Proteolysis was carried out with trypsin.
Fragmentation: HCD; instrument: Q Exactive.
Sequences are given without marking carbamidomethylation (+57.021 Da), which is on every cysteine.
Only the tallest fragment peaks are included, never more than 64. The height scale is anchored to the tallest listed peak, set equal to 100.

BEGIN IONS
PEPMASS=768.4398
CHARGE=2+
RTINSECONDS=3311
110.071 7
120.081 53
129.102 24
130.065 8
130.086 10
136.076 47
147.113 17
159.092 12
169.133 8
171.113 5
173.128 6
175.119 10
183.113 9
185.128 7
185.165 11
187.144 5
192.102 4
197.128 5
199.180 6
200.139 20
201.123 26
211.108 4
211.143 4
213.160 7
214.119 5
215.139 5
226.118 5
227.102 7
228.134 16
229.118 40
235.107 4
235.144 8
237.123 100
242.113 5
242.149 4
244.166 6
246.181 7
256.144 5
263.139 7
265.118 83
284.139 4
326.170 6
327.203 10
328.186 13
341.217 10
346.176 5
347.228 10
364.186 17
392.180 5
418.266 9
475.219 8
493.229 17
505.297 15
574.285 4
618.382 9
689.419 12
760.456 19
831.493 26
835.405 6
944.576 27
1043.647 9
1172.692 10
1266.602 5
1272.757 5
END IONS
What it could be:
1. TYVEVLAAALSATVK (99%)
Chemical formula: C70H118N16O22 | Intensity explained: 73% | Bonds covered: 13 of 14 | Measured neutral mass: 1534.865 Da
Fragment assignments: 129.102 [y1-18]; 130.086 [y1-17]; 136.076 [imm(Y)]; 147.113 [y1]; 173.128 [int. LS-28]; 183.113 [int. LS-18]; 185.128 [int. LA]; 185.165 [int. VL-28]; 201.123 [int. LS]; 211.108 [int. VE-18]; 213.160 [int. VL]; 214.119 [int. AAA]; 229.118 [int. VE]; 235.144 [int. YV-28]; 237.123 [a2]; 246.181 [y2]; 263.139 [int. YV]; 265.118 [b2]; 327.203 [int. LAAA]; 328.186 [int. VEV]; 346.176 [b3-18]; 347.228 [y3]; 364.186 [b3]; 392.180 [int. YVE]; 418.266 [y4]; 475.219 [b4-18]; 493.229 [b4]; 505.297 [y5]; 574.285 [b5-18]; 618.382 [y6]; 689.419 [y7]; 760.456 [y8]; 831.493 [y9]; 944.576 [y10]; 1043.647 [y11]; 1172.692 [y12]